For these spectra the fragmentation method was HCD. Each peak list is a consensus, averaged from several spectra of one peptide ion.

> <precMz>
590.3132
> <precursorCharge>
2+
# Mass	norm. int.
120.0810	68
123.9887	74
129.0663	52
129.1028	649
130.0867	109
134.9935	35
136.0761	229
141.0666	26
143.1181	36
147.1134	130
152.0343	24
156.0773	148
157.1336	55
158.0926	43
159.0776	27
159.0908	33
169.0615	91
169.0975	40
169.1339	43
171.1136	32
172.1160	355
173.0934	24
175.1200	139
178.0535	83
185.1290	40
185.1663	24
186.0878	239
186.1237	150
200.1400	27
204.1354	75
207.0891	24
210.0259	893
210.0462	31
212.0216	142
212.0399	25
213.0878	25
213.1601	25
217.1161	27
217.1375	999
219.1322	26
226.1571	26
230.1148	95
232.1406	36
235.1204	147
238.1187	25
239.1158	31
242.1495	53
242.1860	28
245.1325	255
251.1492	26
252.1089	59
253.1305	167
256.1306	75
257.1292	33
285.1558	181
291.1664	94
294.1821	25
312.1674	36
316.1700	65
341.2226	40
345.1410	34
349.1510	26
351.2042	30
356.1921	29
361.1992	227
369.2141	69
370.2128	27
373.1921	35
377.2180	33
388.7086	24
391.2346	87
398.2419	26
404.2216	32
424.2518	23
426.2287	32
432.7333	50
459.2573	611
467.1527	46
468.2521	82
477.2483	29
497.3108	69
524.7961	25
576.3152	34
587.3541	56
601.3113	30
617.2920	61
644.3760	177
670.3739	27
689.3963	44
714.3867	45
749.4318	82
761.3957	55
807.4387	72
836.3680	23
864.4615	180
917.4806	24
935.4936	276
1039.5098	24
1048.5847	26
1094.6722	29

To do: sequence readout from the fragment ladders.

With m/z 590.3132 and charge 2+, the precursor has a neutral mass of 1178.612 Da.

The y-ion series, read from the C-terminus, with a start of 19.018 (water plus a proton):
y1 147.1134: +128.0956 = K
y2 204.1354: +57.0220 = G
y3 291.1664: +87.0310 = S
y5 459.2573: +168.0909 = possibly A + P
y6 587.3541: +128.0968 = K
y7 644.3760: +57.0219 = G
y8 807.4387: +163.0627 = Y
y9 864.4615: +57.0228 = G
y10 935.4936: +71.0321 = A
y11 1048.5847: +113.0911 = L/I
Going from the last y ion to the whole peptide (MH+): 131.03 = M

Stepping through the b ions from the N-terminus, beginning from a proton (1.007):
b2 245.1325: +244.1252 = possibly F + P, or L/I + M
b3 316.1700: +71.0375 = A
b4 373.1921: +57.0221 = G

Putting the steps together: MLAGYGK<gap 168.0909>SGK. This is not a full sequence. L is written for L/I.

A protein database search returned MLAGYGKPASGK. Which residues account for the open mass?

PA weighs 168.090, for the gap of 168.0909.
Its calculated mass is 1178.612 Da, and the precursor gives 1178.612.

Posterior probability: 99%
Identified fragments: 147.1134 (y1), 204.1354 (y2), 291.1664 (y3), 459.2573 (y5), 587.3541 (y6), 294.1821 (y6 2+), 644.3760 (y7), 807.4387 (y8), 404.2216 (y8 2+), 864.4615 (y9), 432.7333 (y9 2+), 935.4936 (y10), 468.2521 (y10 2+), 1048.5847 (y11), 524.7961 (y11 2+), 245.1325 (b2), 316.1700 (b3), 373.1921 (b4), 129.1028 (y1-H2O), 130.0867 (y1-NH3), 186.1237 (y2-H2O), 917.4806 (y10-H2O), 217.1375 (a2), 238.1187 (int. PAS-H2O), 242.1495 (int. LAG), 256.1306 (int. PAS), 349.1510 (int. AGYG), 136.0761 (Y immonium)